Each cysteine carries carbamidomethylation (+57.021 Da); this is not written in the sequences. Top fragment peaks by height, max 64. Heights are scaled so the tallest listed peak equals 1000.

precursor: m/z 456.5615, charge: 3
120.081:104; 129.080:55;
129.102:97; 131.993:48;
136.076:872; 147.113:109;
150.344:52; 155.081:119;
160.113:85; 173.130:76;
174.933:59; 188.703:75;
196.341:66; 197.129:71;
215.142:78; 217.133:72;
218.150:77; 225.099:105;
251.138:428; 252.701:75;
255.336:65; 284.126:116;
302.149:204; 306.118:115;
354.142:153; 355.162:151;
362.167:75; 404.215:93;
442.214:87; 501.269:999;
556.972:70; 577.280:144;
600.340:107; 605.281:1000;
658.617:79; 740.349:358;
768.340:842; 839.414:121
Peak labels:
129.102  y1-H2O
136.076  Imm-Y
147.113  y1
155.081  internal PG
197.129  internal VP
218.150  y2
251.138  y5 2+
284.126  internal PGE
355.162  internal PGEA
404.215  y4
442.214  b4
501.269  y5
600.340  y6
605.281  b5
740.349  a6
768.340  b6
Peptide: NRGNYYVPGEAK (very strong)
PTMs: none; Chemical formula: C60H90N18O19; Calculated mass: 1366.6630 Da; Mass error: -0.2 ppm; Intensity explained: 74%; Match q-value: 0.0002; Stretches of unproven order: N1-N4, G9-E10

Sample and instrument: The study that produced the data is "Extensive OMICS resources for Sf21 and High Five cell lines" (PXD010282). Species listed for the study: Spodoptera frugiperda and Trichoplusia ni. The sample: strain: High Five; material: cells; extract: tryptic peptides, high pH reversed-phase prefractionated; method: MaxQuant Andromeda peak list, HCD FTMS. Cleaved with trypsin. Processing: isotope clusters collapsed and converted to charge 1; other peaks left as measured.